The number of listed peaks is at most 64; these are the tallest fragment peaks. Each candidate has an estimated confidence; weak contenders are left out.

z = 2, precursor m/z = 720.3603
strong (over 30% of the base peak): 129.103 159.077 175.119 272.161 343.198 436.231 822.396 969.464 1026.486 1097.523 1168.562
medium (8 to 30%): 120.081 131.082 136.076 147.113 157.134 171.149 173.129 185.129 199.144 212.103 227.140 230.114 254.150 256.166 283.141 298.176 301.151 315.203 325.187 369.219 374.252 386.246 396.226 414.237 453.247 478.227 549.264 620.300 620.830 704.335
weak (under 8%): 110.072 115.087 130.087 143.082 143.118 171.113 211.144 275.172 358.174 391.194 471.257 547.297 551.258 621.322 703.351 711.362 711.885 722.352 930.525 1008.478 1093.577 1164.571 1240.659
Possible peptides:
1. SALAAGFTTAASTDR - 99%
Calculated monoisotopic mass: 1438.7052 Da
Error: +0.6 ppm
Protein: Aminotransferase class I/classII large domain-containing protein (Esi_0027_0091, D7FUE4)
Species: Ectocarpus siliculosus
Precursor neutral mass: 1438.706 Da
Stretches of unproven order: S1-A2, T13-D14
Fragment ions:
115.087: int(AA-CO)
120.081: Imm-F
131.082: a2+
143.082: int(AA)
157.134: int(AL-CO)
159.077: b2+
175.119: y1+
185.129: int(AL)
212.103: int(AAS-H2O)
230.114: int(AAS)
254.150: b3-H2O+
256.166: int(ALA)
272.161: b3+
315.203: a4+
325.187: b4-H2O+
343.198: b4+
391.194: y3+
396.226: b5-H2O+
414.237: b5+
453.247: b6-H2O+
471.257: b6+
478.227: y4+
549.264: y5+
620.300: y6+
711.362: p-H2O++
822.396: y8+
969.464: y9+
1008.478: y10-H2O+
1026.486: y10+
1097.523: y11+
1168.562: y12+

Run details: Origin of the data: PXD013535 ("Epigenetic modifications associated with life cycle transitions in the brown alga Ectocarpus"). The material is from Ectocarpus siliculosus. Experimental condition: strain: Ec32; material: histones from isolated nuclei; extract: acid-extracted histones, SDS-PAGE gel band, protease digest. Peptides were produced with trypsin as the protease. Instrument: Q Exactive HF-X (fragmentation by HCD).